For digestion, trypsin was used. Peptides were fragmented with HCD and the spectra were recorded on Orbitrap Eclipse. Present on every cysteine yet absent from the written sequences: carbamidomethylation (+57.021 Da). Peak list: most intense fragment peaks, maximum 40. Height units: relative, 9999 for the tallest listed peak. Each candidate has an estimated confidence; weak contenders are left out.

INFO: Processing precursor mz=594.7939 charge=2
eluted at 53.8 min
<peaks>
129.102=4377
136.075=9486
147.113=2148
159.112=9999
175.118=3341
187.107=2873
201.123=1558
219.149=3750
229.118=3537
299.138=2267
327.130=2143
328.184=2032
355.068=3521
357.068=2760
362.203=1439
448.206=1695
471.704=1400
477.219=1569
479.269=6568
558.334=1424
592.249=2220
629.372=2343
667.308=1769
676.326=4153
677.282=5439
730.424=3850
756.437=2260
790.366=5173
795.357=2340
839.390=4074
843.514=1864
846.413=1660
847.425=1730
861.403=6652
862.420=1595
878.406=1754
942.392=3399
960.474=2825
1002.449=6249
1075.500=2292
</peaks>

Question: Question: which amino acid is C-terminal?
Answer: R, arginine.

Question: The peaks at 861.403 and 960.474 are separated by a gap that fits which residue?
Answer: The distance between the peaks is 99.071, which fits the residue mass of valine (V), 99.068.

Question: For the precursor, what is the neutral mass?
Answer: Applying (m/z − 1.00728) × 2 yields 1187.573 Da.

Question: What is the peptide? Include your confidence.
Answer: IDVALNDGESR - 99%

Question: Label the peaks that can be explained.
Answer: 175.118: y1 | 201.123: a2 | 229.118: b2 | 328.184: b3 | 677.282: y6 | 790.366: y7 | 861.403: y8 | 960.474: y9 | 1075.500: y10